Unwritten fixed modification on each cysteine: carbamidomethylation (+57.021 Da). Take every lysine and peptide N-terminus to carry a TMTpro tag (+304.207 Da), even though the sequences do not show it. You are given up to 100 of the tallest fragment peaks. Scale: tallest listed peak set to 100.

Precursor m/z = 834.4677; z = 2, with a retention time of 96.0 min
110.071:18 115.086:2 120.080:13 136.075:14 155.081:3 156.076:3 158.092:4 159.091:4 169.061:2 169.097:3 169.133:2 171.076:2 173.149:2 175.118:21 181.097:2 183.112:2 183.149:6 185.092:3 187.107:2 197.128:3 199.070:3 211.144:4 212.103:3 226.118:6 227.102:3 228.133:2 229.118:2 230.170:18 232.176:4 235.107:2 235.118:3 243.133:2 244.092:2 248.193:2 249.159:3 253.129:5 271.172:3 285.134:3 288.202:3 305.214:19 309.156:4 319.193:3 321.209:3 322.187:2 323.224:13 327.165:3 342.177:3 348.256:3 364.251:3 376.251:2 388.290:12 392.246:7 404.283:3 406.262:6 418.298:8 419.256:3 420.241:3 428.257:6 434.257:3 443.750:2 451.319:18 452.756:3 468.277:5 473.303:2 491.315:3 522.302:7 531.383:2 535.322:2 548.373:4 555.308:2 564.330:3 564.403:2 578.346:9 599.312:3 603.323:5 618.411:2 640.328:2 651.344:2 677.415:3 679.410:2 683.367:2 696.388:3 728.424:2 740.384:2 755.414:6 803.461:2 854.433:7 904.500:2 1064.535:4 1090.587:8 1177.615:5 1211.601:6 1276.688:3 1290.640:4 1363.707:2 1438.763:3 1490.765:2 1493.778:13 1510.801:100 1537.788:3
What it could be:
1. SVSPQTLEAYIR (99%)
Mods: only the fixed ones
Monoisotopic mass: 1666.9215 Da
Intensity explained: 22%
Bonds covered: 9 of 11
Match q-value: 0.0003
From protein: Spastin (Spast, Q9QYY8)
Protein positions: 593-604
Protein's organism: Mus musculus
Measured neutral mass: 1666.921 Da
Fragment ions:
136.075  imm Y
158.092  y1-NH3
175.118  y1
271.172  y2-NH3
288.202  y2
305.214  intact tag
364.251  a1
392.246  b1
473.303  b2-H2O
491.315  b2
522.302  y4
578.346  b3
651.344  y5
803.461  b5
904.500  b6
1090.587  y9
1177.615  y10
1276.688  y11
1363.707  b10-NH3

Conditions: The sample was obtained from Mus musculus. Conditions of this sample: material: chondrocytes; extract: total protein (unenriched); fraction: 04. enzyme=trypsin. Mass spectrometer used: Orbitrap Fusion Lumos.